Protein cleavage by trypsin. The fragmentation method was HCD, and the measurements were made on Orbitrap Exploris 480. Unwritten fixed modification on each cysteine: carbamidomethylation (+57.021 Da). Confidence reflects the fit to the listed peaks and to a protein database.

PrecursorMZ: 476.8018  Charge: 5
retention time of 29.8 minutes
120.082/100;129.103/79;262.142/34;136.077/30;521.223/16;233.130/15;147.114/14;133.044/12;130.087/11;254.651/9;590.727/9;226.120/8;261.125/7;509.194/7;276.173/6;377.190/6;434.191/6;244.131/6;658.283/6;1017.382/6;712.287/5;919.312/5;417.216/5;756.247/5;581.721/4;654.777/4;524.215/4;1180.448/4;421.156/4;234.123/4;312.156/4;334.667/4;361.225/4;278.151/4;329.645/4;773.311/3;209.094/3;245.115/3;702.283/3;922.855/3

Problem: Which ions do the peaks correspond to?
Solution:
- 147.114: y1
- 262.142: y2
- 434.191: y4
- 521.223: y5
- 658.283: y6
- 329.645: y6++
- 773.311: y7
- 1017.382: y9
- 509.194: y9++
- 1180.448: y10
- 590.727: y10++
- 654.777: y11++
- 712.287: y12++
- 524.215: y13+++
- 922.855: y15++
- 702.283: y17+++
- 276.173: b2
- 129.103: y1-H2O
- 130.087: y1-NH3
- 244.131: y2-H2O
- 245.115: y2-NH3
- 581.721: y10-H2O++
- 233.130: int. PY-CO
- 261.125: int. PY
- 421.156: int. PYC
- 120.082: Imm-F
- 133.044: Imm-C(cam)
- 136.077: Imm-Y

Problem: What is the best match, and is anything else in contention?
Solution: FKPYCNFDKYDEDHSGDDK
Chance of being right: 99%

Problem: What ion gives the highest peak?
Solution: What appears at m/z 120.082 is Imm-F, namely the immonium ion of phenylalanine.

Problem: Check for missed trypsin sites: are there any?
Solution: 1, on the C-terminal side of K9.